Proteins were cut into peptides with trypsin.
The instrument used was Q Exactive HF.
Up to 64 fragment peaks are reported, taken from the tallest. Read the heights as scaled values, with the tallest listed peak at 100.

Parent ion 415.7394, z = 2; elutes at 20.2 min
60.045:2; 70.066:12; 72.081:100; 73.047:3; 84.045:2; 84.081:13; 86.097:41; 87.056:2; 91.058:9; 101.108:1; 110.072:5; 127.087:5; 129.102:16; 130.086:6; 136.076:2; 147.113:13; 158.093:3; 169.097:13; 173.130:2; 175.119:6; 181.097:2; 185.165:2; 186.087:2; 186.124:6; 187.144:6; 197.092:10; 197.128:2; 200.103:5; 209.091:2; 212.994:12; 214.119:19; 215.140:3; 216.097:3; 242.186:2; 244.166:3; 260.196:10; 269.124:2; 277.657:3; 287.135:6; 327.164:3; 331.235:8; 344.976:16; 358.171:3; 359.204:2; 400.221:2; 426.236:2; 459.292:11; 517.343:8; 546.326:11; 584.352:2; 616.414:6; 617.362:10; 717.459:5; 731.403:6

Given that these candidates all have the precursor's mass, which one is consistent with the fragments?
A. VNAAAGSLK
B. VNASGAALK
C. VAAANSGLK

Answer: B
Match counts for b and y ions: 6 for A, 8 for B and 3 for C.

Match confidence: 99%
Fragment matches:
147.113	y1
260.196	y2
331.235	y3
459.292	y5
546.326	y6
617.362	y7
731.403	y8
214.119	b2
129.102	y1-H2O
130.086	y1-NH3
242.186	y2-H2O
197.092	b2-NH3
186.124	a2
158.093	int. NA-CO
186.087	int. NA
200.103	int. GAA
216.097	int. ASG
287.135	int. ASGA
60.045	immonium S
72.081	immonium V
84.081	immonium K-NH3
86.097	immonium L/I
87.056	immonium N
101.108	immonium K